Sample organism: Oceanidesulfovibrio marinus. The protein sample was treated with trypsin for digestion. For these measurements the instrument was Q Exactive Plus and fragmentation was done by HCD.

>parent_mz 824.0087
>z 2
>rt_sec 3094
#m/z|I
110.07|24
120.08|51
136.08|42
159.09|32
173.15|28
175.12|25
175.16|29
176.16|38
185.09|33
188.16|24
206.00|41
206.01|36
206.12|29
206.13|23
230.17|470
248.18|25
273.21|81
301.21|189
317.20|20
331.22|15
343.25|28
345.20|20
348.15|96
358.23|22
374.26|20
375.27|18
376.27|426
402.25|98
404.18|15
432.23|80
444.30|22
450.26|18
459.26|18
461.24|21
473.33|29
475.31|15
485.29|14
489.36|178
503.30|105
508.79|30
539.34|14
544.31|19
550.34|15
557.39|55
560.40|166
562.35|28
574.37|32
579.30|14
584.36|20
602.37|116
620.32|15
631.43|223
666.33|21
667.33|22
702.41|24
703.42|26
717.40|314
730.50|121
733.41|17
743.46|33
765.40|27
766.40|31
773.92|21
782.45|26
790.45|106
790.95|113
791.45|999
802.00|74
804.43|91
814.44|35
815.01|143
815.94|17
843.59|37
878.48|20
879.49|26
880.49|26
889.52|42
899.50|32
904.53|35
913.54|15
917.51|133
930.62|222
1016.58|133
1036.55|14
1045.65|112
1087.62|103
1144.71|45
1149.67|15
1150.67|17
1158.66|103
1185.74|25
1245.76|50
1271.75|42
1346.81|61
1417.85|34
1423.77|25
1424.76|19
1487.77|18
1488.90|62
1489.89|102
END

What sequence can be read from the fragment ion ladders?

The precursor sits at m/z 824.0087 with charge 2+, so the neutral mass is 1646.003 Da.

y ions: C-terminus first, starting mass water plus a proton (19.018):
y1 376.27: +357.25 = K(+229.16)
y2 489.36: +113.09 = L/I
y3 560.40: +71.04 = A
y4 631.43: +71.03 = A
y5 730.50: +99.07 = V
y6 843.59: +113.09 = L/I
y7 930.62: +87.03 = S
y8 1045.65: +115.03 = D
y9 1144.71: +99.06 = V
y10 1245.76: +101.05 = T
y11 1346.81: +101.05 = T
Taking the last y ion from MH+ leaves 300.20 = A with the terminal +229.16

b ladder (N-terminus first), start = proton (1.007):
b1 301.21: +300.20 = A with the terminal +229.16
b2 402.25: +101.04 = T
b3 503.30: +101.05 = T
b4 602.37: +99.07 = V
b5 717.40: +115.03 = D
b6 804.43: +87.03 = S
b7 917.51: +113.08 = L/I
b8 1016.58: +99.07 = V
b9 1087.62: +71.04 = A
b10 1158.66: +71.04 = A
b11 1271.75: +113.09 = L/I
MH+ minus water minus the last b ion: 357.25 = K(+229.16)

The peptide (+229.16)-ATTVDSLVAALK(+229.16) is the match, with a theoretical mass of 1646.002 Da. The ladders do not distinguish L from I.

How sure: near certain, 99%
Ions assigned: whole tag (230.17) | y1 (376.27) | b5 (717.40) | y4 (631.43) | y7 (930.62) | b1 (301.21) | y2 (489.36) | y3 (560.40) | precursor-18^2+ (815.01) | b8 (1016.58) | b7 (917.51) | y5 (730.50) | b4 (602.37) | y8 (1045.65) | b3 (503.30) | b10 (1158.66) | b9 (1087.62) | b2 (402.25) | b6 (804.43) | a1 (273.21) | y11 (1346.81) | y10 (1245.76) | y9 (1144.71) | a7 (889.52) | b11 (1271.75) | y6 (843.59) | a4 (574.37) | b7-18 (899.50) | a2 (374.26) | b4-18 (584.36) | a3 (475.31) | b3-18 (485.29)
Likely also present: (+229.16)-SDFSVIGM(+15.99)WK(+229.16) (2+), giving b2 (432.23) | y2 (562.35) | b3 (579.30) | b4 (666.33) | b5 (765.40) | b6 (878.48)